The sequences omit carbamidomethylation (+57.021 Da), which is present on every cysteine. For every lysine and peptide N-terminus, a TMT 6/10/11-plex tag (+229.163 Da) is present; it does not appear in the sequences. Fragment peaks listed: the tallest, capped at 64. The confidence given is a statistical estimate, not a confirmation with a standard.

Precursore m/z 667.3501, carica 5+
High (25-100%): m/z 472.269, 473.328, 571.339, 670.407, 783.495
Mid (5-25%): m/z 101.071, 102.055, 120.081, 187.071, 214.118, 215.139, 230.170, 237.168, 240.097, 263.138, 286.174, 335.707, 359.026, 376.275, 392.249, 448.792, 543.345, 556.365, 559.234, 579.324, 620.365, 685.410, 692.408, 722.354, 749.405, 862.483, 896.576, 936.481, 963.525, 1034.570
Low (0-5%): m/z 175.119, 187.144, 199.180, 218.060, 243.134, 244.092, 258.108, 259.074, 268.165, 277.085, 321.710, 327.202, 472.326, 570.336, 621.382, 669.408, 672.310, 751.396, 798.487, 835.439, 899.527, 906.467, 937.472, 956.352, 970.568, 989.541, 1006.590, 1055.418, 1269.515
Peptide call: GGQVVLISDADGLEQAGEGCLATIEM(+15.99)PK (prob. 90%)
Modifications: oxidation on M26
Theoretical neutral mass: 3331.7045 Da
Share of listed intensity explained: 74%
Backbone bonds with an ion: 12 of 27
Source protein: Glutamine--fructose-6-phosphate aminotransferase [isomerizing] (glmS, A0A3T1CH87)
Fragment ions:
| m/z | ion |
|---|---|
| 376.275 | y1 |
| 473.328 | y2 |
| 237.168 | y2 2+ |
| 620.365 | y3 |
| 749.405 | y4 |
| 862.483 | y5 |
| 963.525 | y6 |
| 1034.570 | y7 |
| 472.269 | b3 |
| 571.339 | b4 |
| 670.407 | b5 |
| 783.495 | b6 |
| 896.576 | b7 |
| 556.365 | y3-CH4SO |
| 685.410 | y4-CH4SO |
| 798.487 | y5-CH4SO |
| 970.568 | y7-CH4SO |
| 543.345 | a4 |
| 187.071 | DA internal |
| 187.144 | TI-CO internal |
| 215.139 | TI internal |
| 218.060 | GC internal |
| 240.097 | EQ-H2O internal |
| 243.134 | LE internal |
| 244.092 | ADG internal |
| 258.108 | EQ internal |
| 259.074 | EM(+15.99)-H2O internal |
| 268.165 | LAT-H2O internal |
| 277.085 | EM(+15.99) internal |
| 286.174 | LAT internal |
| 327.202 | QVV internal |
| 101.071 | Q immonium |
| 102.055 | E immonium |
| 230.170 | whole tag |

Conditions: In terms of species, the sample is from Qipengyuania flava. Sample conditions: strain: 21-3; genome: CP032228; material: cells; genotype: wild type; medium: 2216E marine broth in artificial seawater. The digest was prepared with trypsin. Precursors were fragmented using HCD; instrument: Q Exactive Plus.